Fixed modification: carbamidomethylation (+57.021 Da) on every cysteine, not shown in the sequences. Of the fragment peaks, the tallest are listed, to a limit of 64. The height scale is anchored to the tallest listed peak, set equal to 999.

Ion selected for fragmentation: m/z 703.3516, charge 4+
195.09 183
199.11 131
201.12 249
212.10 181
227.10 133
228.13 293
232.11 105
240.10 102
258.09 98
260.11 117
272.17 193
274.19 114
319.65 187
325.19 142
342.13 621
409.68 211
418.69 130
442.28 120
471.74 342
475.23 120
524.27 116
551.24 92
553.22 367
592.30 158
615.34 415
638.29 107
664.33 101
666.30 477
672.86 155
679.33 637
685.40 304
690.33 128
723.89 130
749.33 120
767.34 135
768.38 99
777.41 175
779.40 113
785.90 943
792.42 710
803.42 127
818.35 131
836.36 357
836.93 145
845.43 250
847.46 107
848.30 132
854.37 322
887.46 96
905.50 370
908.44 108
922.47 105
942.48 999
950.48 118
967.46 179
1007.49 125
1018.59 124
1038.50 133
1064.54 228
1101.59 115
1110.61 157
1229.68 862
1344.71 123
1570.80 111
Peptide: GHGDWITSLATTPEDPNLLLSSSRDK (almost certain)
Theoretical neutral mass: 2809.3883 Da
Error: -3.9 ppm
Intensity explained: 63%
Cleavages seen: 15 of 25
Protein match: Guanine nucleotide-binding protein subunit beta-like protein (PTTT1_LOCUS40887, A0A8J9XAI7)
Organism: Phaeodactylum tricornutum
Measured neutral mass: 2809.377 Da
Interpreted peaks:
m/z 195.09: b2
m/z 199.11: int(TP)
m/z 201.12: int(SL)
m/z 212.10: int(PN)
m/z 227.10: int(PE)
m/z 228.13: int(NL)
m/z 325.19: int(PNL)
m/z 342.13: int(PED)
m/z 418.69: b8-H2O(2+)
m/z 475.23: b9-H2O(2+)
m/z 524.27: y14(3+)
m/z 553.22: b5
m/z 592.30: y5
m/z 615.34: y11(2+)
m/z 666.30: b6
m/z 672.86: y12(2+)
m/z 679.33: y6
m/z 749.33: b7-H2O
m/z 767.34: b7
m/z 785.90: y14(2+)
m/z 792.42: y7
m/z 836.36: b8-H2O
m/z 854.37: b8
m/z 905.50: y8
m/z 922.47: y17(2+)
m/z 967.46: b9
m/z 1018.59: y9
m/z 1038.50: b10
m/z 1064.54: y20-NH3(2+)
m/z 1229.68: y11
m/z 1344.71: y12
m/z 1570.80: y14
Further peaks fit a co-eluting peptide: QFGSDDQSWLPCGSVAVPR, 3+, precursor 702.66. Ions: y2 272.17, y4 442.28, y7 685.40, y8 845.43, y9 942.48

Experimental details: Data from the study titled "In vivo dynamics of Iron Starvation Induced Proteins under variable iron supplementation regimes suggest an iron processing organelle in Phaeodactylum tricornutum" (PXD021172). The sample material stems from Phaeodactylum tricornutum. Proteolytic enzyme: trypsin. Instrument: Q Exactive Plus.